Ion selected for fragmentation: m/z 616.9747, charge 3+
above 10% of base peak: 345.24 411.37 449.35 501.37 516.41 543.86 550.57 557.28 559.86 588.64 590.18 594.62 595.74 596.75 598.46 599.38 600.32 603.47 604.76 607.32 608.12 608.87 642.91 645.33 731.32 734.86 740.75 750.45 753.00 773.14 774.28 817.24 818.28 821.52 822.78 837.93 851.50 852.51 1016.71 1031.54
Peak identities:
345.24 → y3+ +GLR
603.47 → y5+ +EE
750.45 → y6+ +M[Oxidation]
821.52 → y7+ +A
411.37 → y7++
1031.54 → y9+ +PI
516.41 → y9++
559.86 → y10++ +S
851.50 → y15++
731.32 → b6+
818.28 → b7+ +S
550.57 → b10++ +PIA
753.00 → b13++ +M[Oxidation]EE
837.93 → b15++ +GL
449.35 → b8-H2O++
Top hit: M[Oxidation]EVELLSPIAM[Oxidation]EEGLR
Conf.: 90%
Modifications: oxidation on M1 and oxidation on M11; Formula: C78H133N19O28S2; Theoretical neutral mass: 1847.9009 Da; Error: +0.7 ppm; Share of listed intensity explained: 52%; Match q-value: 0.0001; Order taken from the database: E2-L6, P8-I9, G14-L15

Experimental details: The study covers Bathymodiolus thermophilus and Bathymodiolus azoricus. Conditions of this sample: material: gill tissue. The protease used was trypsin. Low-resolution MS/MS; allow 0.5 m/z on fragment masses.